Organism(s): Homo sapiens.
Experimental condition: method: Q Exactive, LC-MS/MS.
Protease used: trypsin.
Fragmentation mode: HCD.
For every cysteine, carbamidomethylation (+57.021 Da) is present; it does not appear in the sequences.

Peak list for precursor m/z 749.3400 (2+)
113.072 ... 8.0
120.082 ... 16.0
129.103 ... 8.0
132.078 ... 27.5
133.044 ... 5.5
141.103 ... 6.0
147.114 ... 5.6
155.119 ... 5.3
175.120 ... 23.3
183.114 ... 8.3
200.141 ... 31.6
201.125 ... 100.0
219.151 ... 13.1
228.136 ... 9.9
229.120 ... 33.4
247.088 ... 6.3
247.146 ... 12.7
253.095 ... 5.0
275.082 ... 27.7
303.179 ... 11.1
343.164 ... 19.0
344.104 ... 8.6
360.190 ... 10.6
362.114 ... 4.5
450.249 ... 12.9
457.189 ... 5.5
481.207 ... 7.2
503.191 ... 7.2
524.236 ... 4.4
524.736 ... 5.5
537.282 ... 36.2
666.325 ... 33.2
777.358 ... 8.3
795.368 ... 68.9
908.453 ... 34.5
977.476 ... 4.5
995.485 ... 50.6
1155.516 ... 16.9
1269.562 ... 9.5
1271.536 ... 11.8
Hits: {"N[+0.9840]INCSIEESFQR": "near certain"}
Molecular formula: C61H96N18O24S
Monoisotopic mass: 1496.6566 Da
Explained intensity: 80%
Backbone bonds with an ion: 10 of 11
Precursor neutral mass: 1496.665 Da
Order taken from the database: N1-I2
Annotation:
113.072 ... 8.0 n/a
120.082 ... 16.0 F immonium
129.103 ... 8.0 n/a
132.078 ... 27.5 n/a
133.044 ... 5.5 C(cam) immonium
141.103 ... 6.0 n/a
147.114 ... 5.6 n/a
155.119 ... 5.3 n/a
175.120 ... 23.3 y(1)
183.114 ... 8.3 n/a
200.141 ... 31.6 internal-IN-CO
201.125 ... 100.0 a(2)
219.151 ... 13.1 n/a
228.136 ... 9.9 internal-IN
229.120 ... 33.4 b(2)
247.088 ... 6.3 internal-NC-CO
247.146 ... 12.7 n/a
253.095 ... 5.0 n/a
275.082 ... 27.7 internal-NC
303.179 ... 11.1 y(2)
343.164 ... 19.0 b(3)
344.104 ... 8.6 internal-NCS-H2O
360.190 ... 10.6 n/a
362.114 ... 4.5 internal-NCS
450.249 ... 12.9 y(3)
457.189 ... 5.5 n/a
481.207 ... 7.2 n/a
503.191 ... 7.2 b(4)
524.236 ... 4.4 n/a
524.736 ... 5.5 n/a
537.282 ... 36.2 y(4)
666.325 ... 33.2 y(5)
777.358 ... 8.3 y(6)-H2O
795.368 ... 68.9 y(6)
908.453 ... 34.5 y(7)
977.476 ... 4.5 y(8)-H2O
995.485 ... 50.6 y(8)
1155.516 ... 16.9 y(9)
1269.562 ... 9.5 y(10)
1271.536 ... 11.8 n/a